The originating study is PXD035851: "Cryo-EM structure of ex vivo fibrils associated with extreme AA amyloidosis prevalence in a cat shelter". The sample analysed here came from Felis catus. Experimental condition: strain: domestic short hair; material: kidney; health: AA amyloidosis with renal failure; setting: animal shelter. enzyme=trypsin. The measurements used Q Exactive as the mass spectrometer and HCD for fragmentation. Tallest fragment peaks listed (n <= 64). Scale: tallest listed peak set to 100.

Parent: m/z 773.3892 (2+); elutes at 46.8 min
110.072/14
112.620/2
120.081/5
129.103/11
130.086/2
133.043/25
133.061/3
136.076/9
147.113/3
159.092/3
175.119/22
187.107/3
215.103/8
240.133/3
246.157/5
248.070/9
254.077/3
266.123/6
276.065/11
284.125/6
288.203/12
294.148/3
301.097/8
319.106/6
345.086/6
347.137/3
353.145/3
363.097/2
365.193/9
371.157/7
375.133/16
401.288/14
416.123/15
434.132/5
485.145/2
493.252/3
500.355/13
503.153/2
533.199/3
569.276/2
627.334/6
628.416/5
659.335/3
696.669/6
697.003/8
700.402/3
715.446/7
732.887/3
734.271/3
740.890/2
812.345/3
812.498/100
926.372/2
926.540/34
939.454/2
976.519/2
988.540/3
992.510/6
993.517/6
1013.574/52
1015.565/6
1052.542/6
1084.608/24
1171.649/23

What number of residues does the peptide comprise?
Length: 14 residues.

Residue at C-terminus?
Arginine (R)

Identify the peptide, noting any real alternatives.
VDC(+57.02)SASNPSQVLLR (very strong, 99%)

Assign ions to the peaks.
175.119: y1, 288.203: y2, 401.288: y3, 500.355: y4, 628.416: y5, 715.446: y6, 812.498: y7, 926.540: y8, 1013.574: y9, 1084.608: y10, 1171.649: y11, 215.103: b2, 375.133: b3, 533.199: b5, 734.271: b7, 187.107: a2, 347.137: a3, 248.070: internal C(+57.02)S, 276.065: internal DC(+57.02), 301.097: internal C(+57.02)SA-H2O, 319.106: internal C(+57.02)SA, 345.086: internal DC(+57.02)S-H2O, 363.097: internal DC(+57.02)S, 434.132: internal DC(+57.02)SA, 133.043: imm C(cam)

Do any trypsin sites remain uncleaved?
Zero.

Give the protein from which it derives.
Clusterin (CLU, A0ABI7ZKA1), residues 320 to 333.